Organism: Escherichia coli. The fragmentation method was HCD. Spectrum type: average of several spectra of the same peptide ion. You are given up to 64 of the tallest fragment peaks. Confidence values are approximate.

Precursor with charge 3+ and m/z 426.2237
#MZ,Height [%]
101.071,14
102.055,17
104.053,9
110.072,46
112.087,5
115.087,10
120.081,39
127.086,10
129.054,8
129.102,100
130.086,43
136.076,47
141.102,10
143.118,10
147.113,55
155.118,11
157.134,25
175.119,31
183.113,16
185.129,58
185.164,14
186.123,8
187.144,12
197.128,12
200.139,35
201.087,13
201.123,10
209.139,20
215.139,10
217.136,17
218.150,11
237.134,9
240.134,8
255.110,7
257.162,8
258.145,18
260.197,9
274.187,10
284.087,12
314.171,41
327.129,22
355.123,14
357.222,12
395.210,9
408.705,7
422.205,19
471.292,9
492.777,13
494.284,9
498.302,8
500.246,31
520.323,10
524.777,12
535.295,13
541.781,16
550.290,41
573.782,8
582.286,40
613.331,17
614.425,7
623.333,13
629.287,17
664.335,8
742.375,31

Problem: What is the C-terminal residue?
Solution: Lysine, i.e. K.

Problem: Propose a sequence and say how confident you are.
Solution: LDRIDELM[Oxidation]QK
Assignment confidence: 99%
Runners-up: none found

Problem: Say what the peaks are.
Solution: 129.102 y1-H2O+, 147.113 y1+, 130.086 y1-NH3+, 550.290 y9-CH4SO++, 582.286 y9++, 742.375 b6+, 500.246 int DRID, 422.205 y3+, 258.145 y2-NH3+, 613.331 b5+, 102.055 imm(E), 101.071 imm(Q), 492.777 y8-CH4SO++, 535.295 y4+, 524.777 y8++, 357.222 a3+, 201.123 a2+, 471.292 y4-CH4SO+, 104.053 imm(M), 498.302 b4+, 573.782 y9-NH3++, 257.162 y2-H2O+, 664.335 y5+, 112.087 imm(R-NH3)

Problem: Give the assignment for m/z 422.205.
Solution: m/z 422.205 is y3+: the last 3 residues (MQK), charge 1+.

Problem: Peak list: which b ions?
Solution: b4, b5 and b6.

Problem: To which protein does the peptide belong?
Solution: Der GTPase-activating protein YihI (yihI, P0A8H6), residues 133 to 142.

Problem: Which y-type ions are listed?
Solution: y1, y3, y4, y5, y8 and y9.